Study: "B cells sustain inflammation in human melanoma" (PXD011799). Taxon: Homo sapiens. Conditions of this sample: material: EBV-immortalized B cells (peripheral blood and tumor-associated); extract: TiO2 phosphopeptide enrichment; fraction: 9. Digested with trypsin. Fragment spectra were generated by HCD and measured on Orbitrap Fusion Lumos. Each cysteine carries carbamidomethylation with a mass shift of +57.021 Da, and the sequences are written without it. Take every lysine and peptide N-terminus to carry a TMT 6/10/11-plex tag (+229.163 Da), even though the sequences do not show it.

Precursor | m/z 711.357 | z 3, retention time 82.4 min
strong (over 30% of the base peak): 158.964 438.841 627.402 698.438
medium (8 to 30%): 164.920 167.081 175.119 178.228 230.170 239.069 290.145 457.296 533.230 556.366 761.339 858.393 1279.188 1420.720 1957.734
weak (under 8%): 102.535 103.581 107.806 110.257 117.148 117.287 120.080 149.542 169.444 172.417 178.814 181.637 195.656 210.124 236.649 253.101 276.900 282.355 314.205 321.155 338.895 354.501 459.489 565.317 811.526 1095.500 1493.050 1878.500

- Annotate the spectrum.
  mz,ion
175.119,y1
230.170,cleaved tag
290.145,y2
457.296,b2
533.230,y4
556.366,b3
627.402,b4
698.438,b5
761.339,y6
811.526,b6
858.393,y7
1095.500,y10-H3PO4

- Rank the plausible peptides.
  1) VQVAALQAS(ph)PPLDQDDR	99%

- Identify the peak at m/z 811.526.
  The signal at m/z 811.526 is annotated b6: the first 6 residues (VQVAAL), charge 1+.

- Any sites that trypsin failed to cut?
  No, none.

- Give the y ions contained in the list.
  y1, y2, y4, y6 and y7.